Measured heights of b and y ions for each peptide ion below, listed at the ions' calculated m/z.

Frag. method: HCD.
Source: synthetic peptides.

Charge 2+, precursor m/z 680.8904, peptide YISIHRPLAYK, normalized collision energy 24
	147.113, 21% "y1"
	277.155, 26% "b2"
	310.176, 27% "y2"
	364.187, 18% "b3"
	381.213, 8% "y3"
	499.301, 13% "y8^2"
	526.306, 19% "b9^2"
	542.817, 100% "y9^2"
	591.350, 26% "y5"
	599.359, 22% "y10^2"
	607.838, 36% "b10^2"
	614.330, 11% "b5"
	747.451, 21% "y6"
	770.431, 22% "b6"
	884.510, 63% "y7"
	980.568, 13% "b8"
	1051.605, 30% "b9"
	1084.626, 74% "y9"
	1214.668, 14% "b10"

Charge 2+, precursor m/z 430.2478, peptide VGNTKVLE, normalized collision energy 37
	148.060, 62% "y1"
	157.097, 41% "b2"
	261.145, 19% "y2"
	271.140, 11% "b3"
	360.213, 2% "y3"
	372.188, 12% "b4"
	488.308, 18% "y4"
	500.283, 100% "b5"
	589.356, 9% "y5"
	599.351, 16% "b6"
	703.398, 3% "y6"
	760.420, 14% "y7"

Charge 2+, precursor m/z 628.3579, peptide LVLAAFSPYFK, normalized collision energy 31
	147.113, 4% "y1"
	213.160, 100% "b2"
	294.181, 16% "y2"
	326.244, 24% "b3"
	397.281, 7% "b4"
	457.245, 4% "y3"
	468.318, 2% "b5"
	554.297, 66% "y4"
	641.329, 32% "y5"
	788.398, 37% "y6"
	859.435, 64% "y7"
	930.472, 65% "y8"
	1043.556, 66% "y9"
	1142.625, 3% "y10"

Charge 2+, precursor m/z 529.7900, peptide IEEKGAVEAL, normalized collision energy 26
	132.102, 76% "y1"
	203.139, 83% "y2"
	243.134, 40% "b2"
	332.182, 8% "y3"
	364.203, 4% "b7^2"
	372.177, 6% "b3"
	428.724, 40% "b8^2"
	431.250, 2% "y4"
	464.243, 42% "b9^2"
	500.271, 4% "b4"
	557.293, 3% "b5"
	559.309, 1% "y6"
	628.330, 16% "b6"
	687.404, 6% "y7"
	727.398, 42% "b7"
	816.446, 51% "y8"
	856.441, 100% "b8"
	927.478, 85% "b9"
	945.489, 32% "y9"

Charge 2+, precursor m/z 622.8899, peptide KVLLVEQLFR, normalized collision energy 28
	175.119, 10% "y1"
	228.171, 26% "b2"
	322.187, 10% "y2"
	341.255, 21% "b3"
	435.271, 4% "y3"
	454.339, 18% "b4"
	509.308, 3% "y8^2"
	553.407, 16% "b5"
	563.330, 15% "y4"
	682.450, 4% "b6"
	692.373, 44% "y5"
	791.441, 63% "y6"
	810.508, 2% "b7"
	904.525, 53% "y7"
	923.592, 4% "b8"
	1017.609, 100% "y8"
	1070.661, 3% "b9"
	1116.678, 32% "y9"

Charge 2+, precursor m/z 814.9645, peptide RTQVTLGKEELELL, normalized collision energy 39
	132.102, 9% "y1"
	245.186, 12% "y2"
	258.156, 5% "b2"
	386.215, 15% "b3"
	485.283, 31% "b4"
	507.291, 39% "b9^2"
	571.812, 31% "b10^2"
	586.331, 38% "b5"
	628.354, 9% "b11^2"
	692.875, 4% "b12^2"
	699.415, 66% "b6"
	756.436, 100% "b7"
	884.531, 34% "b8"
	1013.574, 15% "b9"
	1142.616, 17% "b10"
	1255.700, 4% "b11"
	1384.743, 4% "b12"